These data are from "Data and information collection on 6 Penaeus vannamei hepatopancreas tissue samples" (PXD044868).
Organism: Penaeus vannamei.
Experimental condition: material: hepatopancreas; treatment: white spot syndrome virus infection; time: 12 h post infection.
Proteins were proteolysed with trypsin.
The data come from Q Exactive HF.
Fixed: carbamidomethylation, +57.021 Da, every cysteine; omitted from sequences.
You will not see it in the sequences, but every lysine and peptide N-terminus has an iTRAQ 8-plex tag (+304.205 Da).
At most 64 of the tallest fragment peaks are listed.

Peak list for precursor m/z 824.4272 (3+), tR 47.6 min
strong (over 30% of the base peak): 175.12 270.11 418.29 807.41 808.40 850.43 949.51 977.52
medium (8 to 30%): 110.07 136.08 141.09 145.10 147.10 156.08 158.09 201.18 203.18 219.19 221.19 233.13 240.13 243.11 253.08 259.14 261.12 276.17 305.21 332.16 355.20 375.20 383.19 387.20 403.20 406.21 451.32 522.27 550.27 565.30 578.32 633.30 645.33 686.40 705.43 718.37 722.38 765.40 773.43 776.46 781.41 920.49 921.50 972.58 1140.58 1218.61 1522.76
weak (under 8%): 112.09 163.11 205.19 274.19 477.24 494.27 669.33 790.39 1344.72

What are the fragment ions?
175.12: y_1 | 274.19: y_2 | 686.40: y_6 | 773.43: y_7 | 920.49: y_8 | 977.52: y_9 | 1140.58: y_10 | 1522.76: y_14 | 418.29: b_1 | 578.32: b_2 | 722.38: b_4 | 850.43: b_5 | 949.51: b_6 | 1218.61: b_9 | 158.09: y_1-NH3 | 270.11: int. PGD | 383.19: int. PGDL | 112.09: imm(R-NH3) | 136.08: imm(Y) | 921.50: y_8 iso1

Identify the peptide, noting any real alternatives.
LCGSQVPGDLYGFSNQAVVR (very high, 99%)

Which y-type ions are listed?
y1, y2, y6, y7, y8, y9, y10 and y14.